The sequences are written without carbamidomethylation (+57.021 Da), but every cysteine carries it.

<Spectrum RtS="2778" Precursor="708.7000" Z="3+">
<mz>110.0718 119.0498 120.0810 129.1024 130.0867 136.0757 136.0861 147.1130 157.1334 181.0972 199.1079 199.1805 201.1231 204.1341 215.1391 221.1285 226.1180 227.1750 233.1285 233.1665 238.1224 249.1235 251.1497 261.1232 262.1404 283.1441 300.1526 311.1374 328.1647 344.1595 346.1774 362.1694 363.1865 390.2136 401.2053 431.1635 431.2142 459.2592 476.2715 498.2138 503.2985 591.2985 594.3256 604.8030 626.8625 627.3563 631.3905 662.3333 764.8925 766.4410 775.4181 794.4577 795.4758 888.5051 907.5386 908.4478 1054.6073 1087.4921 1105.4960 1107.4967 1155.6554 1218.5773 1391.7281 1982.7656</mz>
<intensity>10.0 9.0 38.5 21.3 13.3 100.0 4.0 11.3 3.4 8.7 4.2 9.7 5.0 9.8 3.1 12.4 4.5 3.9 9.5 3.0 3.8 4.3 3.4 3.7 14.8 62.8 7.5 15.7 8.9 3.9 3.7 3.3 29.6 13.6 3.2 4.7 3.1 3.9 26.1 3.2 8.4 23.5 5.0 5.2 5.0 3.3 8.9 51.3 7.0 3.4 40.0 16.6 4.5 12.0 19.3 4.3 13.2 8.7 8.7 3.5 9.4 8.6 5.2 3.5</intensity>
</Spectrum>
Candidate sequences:
#1 YFATIHTDSSLLLADITDK [0.99]
Mods: none | Calculated mass: 2123.0787 Da | Explained intensity: 67% | Bond coverage: 11 of 18 | From protein: Guanine deaminase (GDA, Q9Y2T3) | Measured neutral mass: 2123.078 Da | Order not fixed by the main ion series: Y1-F2, A3-I5, T7-L11
Interpreted peaks: 110.07 -> imm. H, 120.08 -> imm. F, 129.10 -> y1-18, 130.09 -> y1-17, 136.08 -> imm. Y, 147.11 -> y1, 199.18 -> int(LL-28), 201.12 -> int(SL), 215.14 -> int(TI), 227.18 -> int(LL), 251.15 -> int(IH), 262.14 -> y2, 283.14 -> a2, 311.14 -> b2, 363.19 -> y3, 401.21 -> int(ADIT), 476.27 -> y4, 591.30 -> y5, 662.33 -> y6, 764.89 -> y14(2+), 775.42 -> y7, 888.51 -> y8, 1105.50 -> b10-18, 1218.58 -> b11-18, 1391.73 -> y13

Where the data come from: Species: Homo sapiens. Precursors were fragmented using HCD.